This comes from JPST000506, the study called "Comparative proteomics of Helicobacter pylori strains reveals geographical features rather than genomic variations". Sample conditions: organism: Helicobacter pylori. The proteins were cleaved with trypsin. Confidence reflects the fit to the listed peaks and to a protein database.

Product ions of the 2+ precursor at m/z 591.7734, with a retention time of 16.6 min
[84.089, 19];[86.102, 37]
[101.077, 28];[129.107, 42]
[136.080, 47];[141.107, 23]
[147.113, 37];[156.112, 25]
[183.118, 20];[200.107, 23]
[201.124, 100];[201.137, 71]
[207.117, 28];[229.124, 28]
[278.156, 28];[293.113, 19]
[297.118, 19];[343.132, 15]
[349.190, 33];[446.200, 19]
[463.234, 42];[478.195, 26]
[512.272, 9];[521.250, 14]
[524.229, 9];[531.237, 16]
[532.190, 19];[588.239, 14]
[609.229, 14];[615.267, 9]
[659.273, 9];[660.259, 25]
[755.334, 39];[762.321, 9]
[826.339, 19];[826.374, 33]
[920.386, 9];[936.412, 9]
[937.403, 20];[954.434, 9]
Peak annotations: y1 = 147.113, a2 = 201.124, y2 = 278.156, y3 = 349.190, y4-NH3 = 446.200, y4 = 463.234, int. AYEN = 478.195, y6 = 755.334, y7 = 826.374, y8-H2O = 936.412, y8-NH3 = 937.403, y8 = 954.434
Suggested sequence: DIQAYENAMK
P(correct): 50%
Other candidates: DLQAYENAMK (confidence 50%)
Neutral mass: 1181.532 Da